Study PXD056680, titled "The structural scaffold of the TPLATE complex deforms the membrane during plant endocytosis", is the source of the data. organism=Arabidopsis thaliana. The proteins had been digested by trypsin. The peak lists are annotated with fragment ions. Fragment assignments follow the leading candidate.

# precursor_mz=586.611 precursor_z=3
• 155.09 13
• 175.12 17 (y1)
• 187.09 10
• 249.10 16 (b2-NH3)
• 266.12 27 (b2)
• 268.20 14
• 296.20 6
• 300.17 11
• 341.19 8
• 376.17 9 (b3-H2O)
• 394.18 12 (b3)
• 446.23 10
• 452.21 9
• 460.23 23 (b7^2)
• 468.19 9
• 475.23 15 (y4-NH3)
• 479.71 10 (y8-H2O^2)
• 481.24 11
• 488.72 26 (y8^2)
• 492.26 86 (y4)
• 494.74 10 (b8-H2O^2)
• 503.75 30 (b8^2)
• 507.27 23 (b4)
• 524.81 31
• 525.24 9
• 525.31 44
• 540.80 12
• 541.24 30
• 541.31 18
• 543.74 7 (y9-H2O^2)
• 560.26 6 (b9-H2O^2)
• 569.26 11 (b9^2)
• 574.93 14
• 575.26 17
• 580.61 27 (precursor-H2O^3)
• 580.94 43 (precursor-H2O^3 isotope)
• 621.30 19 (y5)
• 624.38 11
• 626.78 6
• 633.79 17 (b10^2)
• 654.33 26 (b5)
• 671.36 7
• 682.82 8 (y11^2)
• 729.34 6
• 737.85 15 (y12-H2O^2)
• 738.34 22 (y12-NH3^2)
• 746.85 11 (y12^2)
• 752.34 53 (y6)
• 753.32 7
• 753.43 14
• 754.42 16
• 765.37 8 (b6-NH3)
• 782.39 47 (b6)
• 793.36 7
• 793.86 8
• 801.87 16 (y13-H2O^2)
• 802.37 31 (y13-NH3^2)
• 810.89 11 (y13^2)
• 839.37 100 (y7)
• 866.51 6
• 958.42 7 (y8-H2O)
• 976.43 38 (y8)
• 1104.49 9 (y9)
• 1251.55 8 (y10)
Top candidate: HQQLFQHSMEPGYR
Conf.: near certain, 99%
Modified residues: none
Chemical formula: C77H112N24O22S
Backbone bonds with an ion: 11 of 13
Measured neutral mass: 1756.811 Da
Order not fixed by the main ion series: P11-Y13